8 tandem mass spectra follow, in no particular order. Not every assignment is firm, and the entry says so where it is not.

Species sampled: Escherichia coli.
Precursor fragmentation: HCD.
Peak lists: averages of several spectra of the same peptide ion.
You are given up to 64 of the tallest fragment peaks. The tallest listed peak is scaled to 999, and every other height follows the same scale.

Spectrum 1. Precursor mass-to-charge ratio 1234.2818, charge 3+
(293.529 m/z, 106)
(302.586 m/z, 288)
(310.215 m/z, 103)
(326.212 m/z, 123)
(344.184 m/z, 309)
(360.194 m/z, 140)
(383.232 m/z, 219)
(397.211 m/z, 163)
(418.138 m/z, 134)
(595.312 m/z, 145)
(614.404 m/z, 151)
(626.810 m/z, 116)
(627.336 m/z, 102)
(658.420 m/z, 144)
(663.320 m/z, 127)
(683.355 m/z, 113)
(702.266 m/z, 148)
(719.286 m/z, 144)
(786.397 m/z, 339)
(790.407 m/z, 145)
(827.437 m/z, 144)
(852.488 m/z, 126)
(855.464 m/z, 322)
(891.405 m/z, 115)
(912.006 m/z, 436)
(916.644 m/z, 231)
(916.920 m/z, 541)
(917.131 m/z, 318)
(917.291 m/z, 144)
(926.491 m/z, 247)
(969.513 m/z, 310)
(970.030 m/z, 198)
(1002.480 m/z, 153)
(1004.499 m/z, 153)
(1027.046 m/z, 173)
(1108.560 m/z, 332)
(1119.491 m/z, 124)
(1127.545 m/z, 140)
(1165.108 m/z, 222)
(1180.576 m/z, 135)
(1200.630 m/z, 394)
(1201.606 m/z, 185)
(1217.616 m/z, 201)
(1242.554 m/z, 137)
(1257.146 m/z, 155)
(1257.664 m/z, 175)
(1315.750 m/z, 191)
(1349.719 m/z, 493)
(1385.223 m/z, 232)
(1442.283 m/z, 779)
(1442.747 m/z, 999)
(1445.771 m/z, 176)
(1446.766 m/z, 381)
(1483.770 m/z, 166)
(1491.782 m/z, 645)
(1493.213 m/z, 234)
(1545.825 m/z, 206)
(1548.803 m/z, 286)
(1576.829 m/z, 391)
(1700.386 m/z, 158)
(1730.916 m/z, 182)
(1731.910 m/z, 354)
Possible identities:
1. NGMDMGIVNAGQLAIYDDLPAELRDAVEDVILNR [90%]
Calculated mass: 3699.8236 Da
Protein: Methionine synthase (metH, P13009)
Location: 590-623
Order not shown by the fragments: N1-D4, G6-I7, V8-N9, G11-Q12, P20-D29, V30-R34
Peak identities: int(DLPA) 397.21 | b4+ 418.14 | y5+ 614.40 | b7-NH3+ 702.27 | b7+ 719.29 | y15++ 855.46 | y16++ 912.01 | y17++ 969.51 | y17++ isotope 970.03 | y18++ 1027.05 | y19++ 1108.56 | y20++ 1165.11 | y21++ 1200.63 | y22++ 1257.15 | y22++ isotope 1257.66 | y24++ 1349.72 | y25++ 1385.22 | y27++ 1491.78 | y29++ 1576.83

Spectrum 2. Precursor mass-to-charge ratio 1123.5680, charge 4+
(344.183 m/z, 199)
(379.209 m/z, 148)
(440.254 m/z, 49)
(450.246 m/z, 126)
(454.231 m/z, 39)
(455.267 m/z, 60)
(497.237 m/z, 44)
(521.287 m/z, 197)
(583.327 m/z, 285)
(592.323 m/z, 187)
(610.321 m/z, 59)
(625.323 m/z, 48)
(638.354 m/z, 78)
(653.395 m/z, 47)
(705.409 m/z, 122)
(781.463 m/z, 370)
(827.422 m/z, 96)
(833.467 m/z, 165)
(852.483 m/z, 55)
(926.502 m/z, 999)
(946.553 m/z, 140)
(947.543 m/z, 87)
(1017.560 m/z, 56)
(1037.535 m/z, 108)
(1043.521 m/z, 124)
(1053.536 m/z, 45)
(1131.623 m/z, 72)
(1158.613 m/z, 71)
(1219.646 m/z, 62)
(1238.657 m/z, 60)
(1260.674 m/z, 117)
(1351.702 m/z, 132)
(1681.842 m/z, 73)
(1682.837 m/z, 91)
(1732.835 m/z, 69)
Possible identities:
1. MTITPATHAISIN[+0.9840]PATDEQLSVLPWAGADDIENALQLAAAGFR [75%]
2. MTITPATHAISINPATDEQLSVLPWAGADDIEN[+0.9840]ALQLAAAGFR [10%]
3. something else [15%]
Too few site-determining ions to place the modification firmly.
Peak identities (first sequence): y3+ 379.21 | y4+ 450.25 | y5+ 521.29 | y6+ 592.32 | b12-H2O++ 610.32 | y7+ 705.41 | y8+ 833.47 | y9+ 946.55 | y9+ isotope 947.54 | b10+ 1037.54 | y20++ 1043.52 | y11+ 1131.62 | b12-H2O+ 1219.65 | y12+ 1260.67

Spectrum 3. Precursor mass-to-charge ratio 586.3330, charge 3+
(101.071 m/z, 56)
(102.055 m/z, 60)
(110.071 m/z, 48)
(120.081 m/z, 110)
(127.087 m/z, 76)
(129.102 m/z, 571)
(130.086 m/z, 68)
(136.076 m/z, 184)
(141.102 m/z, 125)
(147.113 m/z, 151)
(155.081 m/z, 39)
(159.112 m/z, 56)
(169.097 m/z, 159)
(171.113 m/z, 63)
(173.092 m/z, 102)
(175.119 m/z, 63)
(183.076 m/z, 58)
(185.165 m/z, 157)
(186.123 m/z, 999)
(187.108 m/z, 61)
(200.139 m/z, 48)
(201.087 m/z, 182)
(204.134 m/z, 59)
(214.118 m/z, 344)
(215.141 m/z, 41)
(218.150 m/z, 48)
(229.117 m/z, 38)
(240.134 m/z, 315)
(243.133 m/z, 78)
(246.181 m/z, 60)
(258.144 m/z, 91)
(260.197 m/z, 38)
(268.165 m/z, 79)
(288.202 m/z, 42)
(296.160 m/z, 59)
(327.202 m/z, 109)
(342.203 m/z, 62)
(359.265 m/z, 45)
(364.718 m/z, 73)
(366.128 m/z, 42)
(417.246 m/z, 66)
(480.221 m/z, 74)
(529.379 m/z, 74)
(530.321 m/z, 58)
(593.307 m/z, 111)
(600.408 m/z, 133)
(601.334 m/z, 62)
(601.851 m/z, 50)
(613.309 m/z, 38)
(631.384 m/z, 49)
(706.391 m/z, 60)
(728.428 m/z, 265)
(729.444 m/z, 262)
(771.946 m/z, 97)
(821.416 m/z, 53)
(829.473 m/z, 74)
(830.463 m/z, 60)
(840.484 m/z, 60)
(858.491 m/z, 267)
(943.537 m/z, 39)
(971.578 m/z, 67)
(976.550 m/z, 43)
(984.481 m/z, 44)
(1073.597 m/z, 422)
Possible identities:
1. N[+0.9840]VLVEKPFTPTLAQAK [99%]
Calculated mass: 1755.9771 Da
Protein: Uncharacterized oxidoreductase YhhX (yhhX, P46853)
Location: 91-106
Order not shown by the fragments: N1-V2, L3-K6, T11-L12
Peak identities: immonium Q 101.07 | immonium E 102.06 | immonium F 120.08 | y1-H2O+ 129.10 | y1-NH3+ 130.09 | y1+ 147.11 | a2+ 187.11 | y2-H2O+ 200.14 | y2+ 218.15 | int(LVE) 342.20 | y7++ 364.72 | y4+ 417.25 | y6+ 631.38 | b13++ 706.39 | y7+ 728.43 | y14++ 771.95 | y8+ 829.47 | y8+ isotope 830.46 | y9+ 976.55 | y10+ 1073.60

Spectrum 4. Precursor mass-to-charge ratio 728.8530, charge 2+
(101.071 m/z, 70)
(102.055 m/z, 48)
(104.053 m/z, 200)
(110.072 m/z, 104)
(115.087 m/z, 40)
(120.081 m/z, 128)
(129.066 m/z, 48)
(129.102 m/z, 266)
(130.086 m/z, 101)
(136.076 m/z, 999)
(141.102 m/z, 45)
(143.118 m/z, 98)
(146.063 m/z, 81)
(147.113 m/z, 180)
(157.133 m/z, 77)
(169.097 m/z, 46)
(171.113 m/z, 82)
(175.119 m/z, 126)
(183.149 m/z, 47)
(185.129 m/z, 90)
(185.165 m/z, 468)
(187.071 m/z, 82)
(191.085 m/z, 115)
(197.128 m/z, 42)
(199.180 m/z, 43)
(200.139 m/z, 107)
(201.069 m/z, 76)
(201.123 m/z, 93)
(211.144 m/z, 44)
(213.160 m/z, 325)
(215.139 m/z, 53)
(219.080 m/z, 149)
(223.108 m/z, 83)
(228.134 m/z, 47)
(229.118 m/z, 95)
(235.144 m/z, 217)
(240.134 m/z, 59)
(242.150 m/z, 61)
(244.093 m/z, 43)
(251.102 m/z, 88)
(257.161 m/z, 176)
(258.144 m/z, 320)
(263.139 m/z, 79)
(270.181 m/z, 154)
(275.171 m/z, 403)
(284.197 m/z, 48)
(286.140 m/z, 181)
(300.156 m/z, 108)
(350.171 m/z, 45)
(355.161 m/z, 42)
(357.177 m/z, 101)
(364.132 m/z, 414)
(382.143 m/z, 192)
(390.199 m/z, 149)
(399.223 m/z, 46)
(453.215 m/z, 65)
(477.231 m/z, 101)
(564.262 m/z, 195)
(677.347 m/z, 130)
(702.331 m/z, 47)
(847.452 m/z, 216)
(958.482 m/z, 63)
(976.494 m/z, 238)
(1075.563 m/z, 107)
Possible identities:
1. MSYVEGLLSSN[+0.9840]QK [99%]
Calculated mass: 1455.6915 Da
Protein: Phosphate acetyltransferase (pta, P0A9M8)
Location: 72-84
Order not shown by the fragments: M1-S2, G6-L7
Peak identities: immonium Q 101.07 | immonium E 102.06 | immonium M 104.05 | y1-H2O+ 129.10 | y1-NH3+ 130.09 | immonium Y 136.08 | int(GL-CO) 143.12 | y1+ 147.11 | int(GL) 171.11 | int(EG) 187.07 | a2+ 191.09 | b2-H2O+ 201.07 | int(LS) 201.12 | b2+ 219.08 | int(SY-CO) 223.11 | int(VE) 229.12 | int(YV-CO) 235.14 | int(N[+0.9840]Q) 244.09 | int(SY) 251.10 | y2-H2O+ 257.16 | y2-NH3+ 258.14 | int(YV) 263.14 | y2+ 275.17 | int(GLL) 284.20 | int(VEG) 286.14 | int(EGL) 300.16 | int(SYV) 350.17 | b3-H2O+ 364.13 | b3+ 382.14 | y3+ 390.20 | int(VEGL) 399.22 | y4+ 477.23 | y5+ 564.26 | y6+ 677.35 | y8+ 847.45 | y9-H2O+ 958.48 | y9+ 976.49 | y10+ 1075.56

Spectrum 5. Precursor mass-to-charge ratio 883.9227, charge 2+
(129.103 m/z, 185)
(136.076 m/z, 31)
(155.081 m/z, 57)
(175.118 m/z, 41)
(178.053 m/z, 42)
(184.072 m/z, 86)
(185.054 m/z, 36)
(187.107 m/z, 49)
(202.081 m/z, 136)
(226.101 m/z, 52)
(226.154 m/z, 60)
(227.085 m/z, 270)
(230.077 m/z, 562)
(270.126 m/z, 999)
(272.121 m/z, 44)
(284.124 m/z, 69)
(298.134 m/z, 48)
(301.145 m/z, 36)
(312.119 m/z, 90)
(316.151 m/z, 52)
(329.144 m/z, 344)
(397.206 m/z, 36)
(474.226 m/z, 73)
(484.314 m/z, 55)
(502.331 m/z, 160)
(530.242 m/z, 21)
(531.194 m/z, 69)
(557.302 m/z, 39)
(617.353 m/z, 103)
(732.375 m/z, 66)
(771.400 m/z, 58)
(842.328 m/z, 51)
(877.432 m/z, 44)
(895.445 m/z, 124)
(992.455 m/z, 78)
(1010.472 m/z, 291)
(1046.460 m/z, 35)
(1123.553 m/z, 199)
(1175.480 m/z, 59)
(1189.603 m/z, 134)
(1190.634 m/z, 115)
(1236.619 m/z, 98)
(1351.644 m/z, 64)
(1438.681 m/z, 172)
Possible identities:
1. NDVSDLIDYDDHTLK[+4.0251] [99%]
Calculated mass: 1765.8308 Da
Protein: Vitamin B12 transporter BtuB (btuB, P06129)
Location: 458-472
Order not shown by the fragments: N1-D2, H12-K15
Peak identities: immonium Y 136.08 | int(VS) 187.11 | a2+ 202.08 | b2+ 230.08 | int(SDL-H2O) 298.13 | a3+ 301.15 | b3-NH3+ 312.12 | int(SDL) 316.15 | b3+ 329.14 | y4-H2O+ 484.31 | y4+ 502.33 | b5+ 531.19 | y5+ 617.35 | y6+ 732.38 | y7-H2O+ 877.43 | y7+ 895.45 | y8-H2O+ 992.46 | y8+ 1010.47 | y9+ 1123.55 | y10+ 1236.62 | y11+ 1351.64 | y12+ 1438.68

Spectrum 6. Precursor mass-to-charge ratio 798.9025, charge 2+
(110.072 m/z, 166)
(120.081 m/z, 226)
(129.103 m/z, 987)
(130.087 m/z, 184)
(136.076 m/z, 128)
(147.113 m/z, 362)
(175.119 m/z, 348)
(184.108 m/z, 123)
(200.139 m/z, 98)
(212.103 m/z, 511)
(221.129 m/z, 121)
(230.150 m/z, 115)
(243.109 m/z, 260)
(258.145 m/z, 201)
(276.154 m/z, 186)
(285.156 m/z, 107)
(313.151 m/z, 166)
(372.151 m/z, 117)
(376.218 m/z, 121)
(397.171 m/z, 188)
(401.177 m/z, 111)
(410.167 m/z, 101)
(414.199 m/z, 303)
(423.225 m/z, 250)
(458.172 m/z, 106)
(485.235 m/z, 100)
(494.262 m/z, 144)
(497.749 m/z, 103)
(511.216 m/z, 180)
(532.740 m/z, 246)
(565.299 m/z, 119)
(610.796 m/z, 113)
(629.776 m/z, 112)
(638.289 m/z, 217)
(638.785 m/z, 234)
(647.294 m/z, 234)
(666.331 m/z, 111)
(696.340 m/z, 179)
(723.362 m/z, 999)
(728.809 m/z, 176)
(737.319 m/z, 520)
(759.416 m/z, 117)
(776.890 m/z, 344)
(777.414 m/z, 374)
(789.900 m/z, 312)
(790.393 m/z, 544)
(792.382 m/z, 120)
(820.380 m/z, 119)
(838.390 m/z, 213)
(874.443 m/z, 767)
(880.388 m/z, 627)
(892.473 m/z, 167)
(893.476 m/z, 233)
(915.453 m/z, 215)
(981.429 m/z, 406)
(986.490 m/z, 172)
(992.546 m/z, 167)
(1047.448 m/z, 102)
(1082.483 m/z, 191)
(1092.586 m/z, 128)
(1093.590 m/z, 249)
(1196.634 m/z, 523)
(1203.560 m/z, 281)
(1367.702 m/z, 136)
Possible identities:
1. NQGTPLAN[+0.9840]GTPEQIR [90%]
Calculated mass: 1595.7903 Da
Protein: High-affinity branched-chain amino acid transport ATP-binding protein LivG (livG, P0A9S7)
Location: 228-242
Order not shown by the fragments: N1-Q2, G3-T4, P5-L6, N8-I14
Peak identities: y1+ 175.12 | b2+ 243.11 | b4+ 401.18 | y9-NH3++ 485.24 | prec-H2O++ 789.90 | prec-NH3++ 790.39 | y8+ 915.45 | y9+ 986.49 | y11+ 1196.63

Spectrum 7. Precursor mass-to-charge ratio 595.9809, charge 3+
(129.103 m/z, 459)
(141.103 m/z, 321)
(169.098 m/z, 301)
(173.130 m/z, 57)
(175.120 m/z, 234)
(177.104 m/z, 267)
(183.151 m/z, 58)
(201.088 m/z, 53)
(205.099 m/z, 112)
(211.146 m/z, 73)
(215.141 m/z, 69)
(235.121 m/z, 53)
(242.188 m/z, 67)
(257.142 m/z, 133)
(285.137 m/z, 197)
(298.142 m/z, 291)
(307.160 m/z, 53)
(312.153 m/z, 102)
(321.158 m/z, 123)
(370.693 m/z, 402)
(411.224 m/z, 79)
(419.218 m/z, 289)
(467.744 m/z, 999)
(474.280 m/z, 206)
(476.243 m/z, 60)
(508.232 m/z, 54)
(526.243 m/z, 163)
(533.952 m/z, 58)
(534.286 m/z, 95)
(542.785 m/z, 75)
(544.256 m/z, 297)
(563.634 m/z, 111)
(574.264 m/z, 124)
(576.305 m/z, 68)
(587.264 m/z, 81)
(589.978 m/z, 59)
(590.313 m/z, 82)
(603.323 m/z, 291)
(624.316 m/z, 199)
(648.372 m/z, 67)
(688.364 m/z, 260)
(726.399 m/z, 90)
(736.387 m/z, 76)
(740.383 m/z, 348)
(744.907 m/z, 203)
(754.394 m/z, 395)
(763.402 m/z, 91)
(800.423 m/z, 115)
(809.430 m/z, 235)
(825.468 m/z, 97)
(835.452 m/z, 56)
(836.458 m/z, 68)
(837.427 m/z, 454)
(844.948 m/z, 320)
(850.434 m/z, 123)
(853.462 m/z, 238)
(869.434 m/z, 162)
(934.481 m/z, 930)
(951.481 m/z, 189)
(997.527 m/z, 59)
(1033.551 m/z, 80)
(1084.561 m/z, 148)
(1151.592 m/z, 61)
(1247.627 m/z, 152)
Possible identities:
1. PAELKYSKEHEWLR [99%]
Calculated mass: 1784.9210 Da
Protein: Glycine cleavage system H protein (gcvH, P0A6T9)
Location: 5-18
Order not shown by the fragments: E11-L13
Peak identities: a2+ 141.10 | b2+ 169.10 | y1+ 175.12 | int(AE) 201.09 | int(LK) 242.19 | b3+ 298.14 | b4+ 411.22 | y8++ 542.79 | y13+++ 563.63 | prec-H2O+++ 589.98 | prec-NH3+++ 590.31 | y4+ 603.32 | y9++ 624.32 | y10++ 688.36 | y11-NH3++ 736.39 | y5+ 740.38 | y11++ 744.91 | y12-H2O++ 800.42 | y12++ 809.43 | y13++ 844.95 | y6+ 869.43 | y7+ 997.53 | y8+ 1084.56 | y9+ 1247.63

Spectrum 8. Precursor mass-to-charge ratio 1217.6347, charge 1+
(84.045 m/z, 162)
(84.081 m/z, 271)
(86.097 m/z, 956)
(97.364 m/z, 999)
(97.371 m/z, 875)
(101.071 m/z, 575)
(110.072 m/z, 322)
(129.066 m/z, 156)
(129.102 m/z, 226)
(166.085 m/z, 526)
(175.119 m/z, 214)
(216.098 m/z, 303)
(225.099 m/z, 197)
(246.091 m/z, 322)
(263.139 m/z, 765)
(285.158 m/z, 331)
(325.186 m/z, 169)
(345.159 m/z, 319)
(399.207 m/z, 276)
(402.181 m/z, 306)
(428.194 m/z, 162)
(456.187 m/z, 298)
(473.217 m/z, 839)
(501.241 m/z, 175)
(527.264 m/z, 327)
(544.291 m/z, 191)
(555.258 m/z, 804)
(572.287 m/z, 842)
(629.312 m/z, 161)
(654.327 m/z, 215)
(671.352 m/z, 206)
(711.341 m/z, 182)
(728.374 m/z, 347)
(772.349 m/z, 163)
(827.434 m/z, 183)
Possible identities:
1. NMVGAVVGVQPF [99%]
Calculated mass: 1216.6274 Da
Protein: Bifunctional protein PutA (putA, P09546)
Location: 1077-1088
Order not shown by the fragments: N1-M2
Peak identities: immonium Q-NH3 84.05 | immonium Q 101.07 | int(GA) 129.07 | y1+ 166.09 | b2+ 246.09 | y2+ 263.14 | int(GVQ) 285.16 | int(VQP) 325.19 | b3+ 345.16 | b4+ 402.18 | b5+ 473.22 | a6+ 544.29 | b6-NH3+ 555.26 | b6+ 572.29 | b7-NH3+ 654.33 | b7+ 671.35 | b8-NH3+ 711.34 | b8+ 728.37 | b9+ 827.43